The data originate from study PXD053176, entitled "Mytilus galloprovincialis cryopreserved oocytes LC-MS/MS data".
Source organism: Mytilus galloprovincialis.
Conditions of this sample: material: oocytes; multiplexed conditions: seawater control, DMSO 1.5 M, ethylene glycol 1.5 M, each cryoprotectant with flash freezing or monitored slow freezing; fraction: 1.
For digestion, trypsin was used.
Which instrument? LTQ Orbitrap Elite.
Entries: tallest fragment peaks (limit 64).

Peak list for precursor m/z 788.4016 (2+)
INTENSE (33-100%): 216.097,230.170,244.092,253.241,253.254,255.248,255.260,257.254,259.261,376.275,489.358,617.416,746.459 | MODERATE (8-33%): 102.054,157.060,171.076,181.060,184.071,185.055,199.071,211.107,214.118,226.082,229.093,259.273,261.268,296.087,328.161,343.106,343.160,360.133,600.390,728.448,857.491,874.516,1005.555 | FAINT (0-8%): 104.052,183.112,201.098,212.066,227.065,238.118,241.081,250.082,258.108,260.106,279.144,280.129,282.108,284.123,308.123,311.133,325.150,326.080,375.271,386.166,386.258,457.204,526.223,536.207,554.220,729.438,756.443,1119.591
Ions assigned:
imm E	102.05
imm M	104.05
int NN-CO	201.10
int VN	214.12
a2	216.10
b2-H2O	226.08
b2-NH3	227.07
int NN	229.09
intact tag	230.17
b2	244.09
int QE	258.11
int MQ	260.11
b3-H2O	325.15
int VNN	328.16
b3	343.16
int NNM	360.13
y1	376.28
int QEQ	386.17
b4	457.20
y2	489.36
b5-NH3	554.22
y3-NH3	600.39
y3	617.42
y4-H2O	728.45
y4-NH3	729.44
y4	746.46
y5-NH3	857.49
y5	874.52
y6	1005.56
y7	1119.59
Sequence: NEVNNMQEQLK[TMT6plex] [high, 99%]
Chemical formula: C62[13C]4H111N18[15N]O23S
Cleavages seen: 9 of 10
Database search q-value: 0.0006
Neutral mass: 1574.789 Da